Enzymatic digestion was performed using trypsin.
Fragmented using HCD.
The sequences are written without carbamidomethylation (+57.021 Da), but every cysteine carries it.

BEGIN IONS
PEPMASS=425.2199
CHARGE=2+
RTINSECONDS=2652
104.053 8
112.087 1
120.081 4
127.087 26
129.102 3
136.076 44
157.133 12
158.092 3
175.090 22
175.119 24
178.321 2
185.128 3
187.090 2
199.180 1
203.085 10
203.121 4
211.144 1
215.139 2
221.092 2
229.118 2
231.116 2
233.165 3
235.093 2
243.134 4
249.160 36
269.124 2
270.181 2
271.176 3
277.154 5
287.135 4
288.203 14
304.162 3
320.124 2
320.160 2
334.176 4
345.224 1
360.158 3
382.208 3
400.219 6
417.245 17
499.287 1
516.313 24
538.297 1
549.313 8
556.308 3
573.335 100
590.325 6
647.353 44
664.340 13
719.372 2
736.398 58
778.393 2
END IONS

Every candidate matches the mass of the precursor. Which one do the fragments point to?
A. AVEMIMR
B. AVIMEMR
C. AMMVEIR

The answer is C. Matches among the b and y ions: 2 for A, 2 for B and 7 for C.

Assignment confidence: secure, 99%
Marked peaks:
* 104.05 = Imm-M
* 112.09 = Imm-R-NH3
* 158.09 = y1-NH3
* 175.09 = a2
* 175.12 = y1
* 203.09 = b2
* 271.18 = y2-NH3
* 288.20 = y2
* 360.16 = MVE internal
* 400.22 = y3-NH3
* 417.25 = y3
* 499.29 = y4-NH3
* 516.31 = y4
* 647.35 = y5
* 778.39 = y6